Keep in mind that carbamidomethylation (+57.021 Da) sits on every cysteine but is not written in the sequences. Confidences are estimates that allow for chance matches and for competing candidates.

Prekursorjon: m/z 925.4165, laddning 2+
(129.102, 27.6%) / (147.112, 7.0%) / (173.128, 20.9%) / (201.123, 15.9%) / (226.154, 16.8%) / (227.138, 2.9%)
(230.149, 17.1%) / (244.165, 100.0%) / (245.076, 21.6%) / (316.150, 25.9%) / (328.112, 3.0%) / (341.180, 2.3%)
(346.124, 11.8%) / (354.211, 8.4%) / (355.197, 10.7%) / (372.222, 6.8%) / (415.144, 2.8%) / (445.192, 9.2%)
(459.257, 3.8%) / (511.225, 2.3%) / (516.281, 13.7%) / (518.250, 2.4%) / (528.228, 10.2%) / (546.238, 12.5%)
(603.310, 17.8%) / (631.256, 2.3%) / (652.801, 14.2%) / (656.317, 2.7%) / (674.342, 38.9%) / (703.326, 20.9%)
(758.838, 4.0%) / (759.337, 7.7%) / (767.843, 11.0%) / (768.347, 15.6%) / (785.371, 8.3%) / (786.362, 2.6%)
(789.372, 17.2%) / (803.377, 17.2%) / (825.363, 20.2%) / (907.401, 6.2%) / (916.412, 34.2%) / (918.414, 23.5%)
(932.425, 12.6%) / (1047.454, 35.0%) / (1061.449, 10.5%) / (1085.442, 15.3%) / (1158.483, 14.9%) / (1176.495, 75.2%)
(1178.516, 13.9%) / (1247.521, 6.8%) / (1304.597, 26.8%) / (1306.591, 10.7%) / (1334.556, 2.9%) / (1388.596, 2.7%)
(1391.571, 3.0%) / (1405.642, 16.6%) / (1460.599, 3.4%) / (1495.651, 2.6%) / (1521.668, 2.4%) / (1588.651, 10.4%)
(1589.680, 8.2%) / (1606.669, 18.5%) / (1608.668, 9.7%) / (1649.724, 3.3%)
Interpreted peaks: 147.112 (y1 +K), 244.165 (y2 +P), 372.222 (y3 +Q), 459.257 (y4 +S), 516.281 (y5 +G), 603.310 (y6 +S), 789.372 (y8 +DA), 918.414 (y9 +E), 1047.454 (y10 +E), 1304.597 (y12 +KE), 652.801 (y12 2+), 1405.642 (y13 +T), 703.326 (y13 2+), 767.843 (y14 2+ +E), 1649.724 (y15 +D), 825.363 (y15 2+), 201.123 (b2 +SL), 316.150 (b3 +D), 445.192 (b4 +E), 546.238 (b5 +T), 674.342 (b6 +K), 803.377 (b7 +E), 932.425 (b8 +E), 1061.449 (b9 +E), 1176.495 (b10 +D), 1247.521 (b11 +A), 1334.556 (b12 +S), 1391.571 (b13 +G), 1606.669 (b15 +SQ), 129.102 (y1-H2O), 226.154 (y2-H2O), 227.138 (y2-NH3), 354.211 (y3-H2O), 355.197 (y3-NH3), 1388.596 (y13-NH3), 758.838 (y14-H2O 2+), 759.337 (y14-NH3 2+), 528.228 (b5-H2O), 656.317 (b6-H2O), 785.371 (b7-H2O), 786.362 (b7-NH3), 1158.483 (b10-H2O), 1460.599 (b14-H2O), 1588.651 (b15-H2O), 173.128 (a2), 916.412 (prec-H2O 2+), 230.149 (int. TK), 245.076 (int. DE), 328.112 (int. DET-H2O), 346.124 (int. DET), 768.347 (y14 2+ iso1)
Top candidate: SLDETKEEEDASGSQPK
Estimated confidence: almost certain
Mods: none | Monoisotopic mass: 1848.8225 Da | Precursor error: -2.2 ppm | Backbone bonds with an ion: 15 of 16 | Protein: Origin recognition complex subunit 3 (ORC3, Q9UBD5)

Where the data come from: Source organism: Homo sapiens. Sample details: strain: K562; treatment: none (nuclear proteome); extract: nuclear extract, FASP digest; method: label-free, SAX fractionation; fraction: SAX pH 4. Fragmentation by HCD.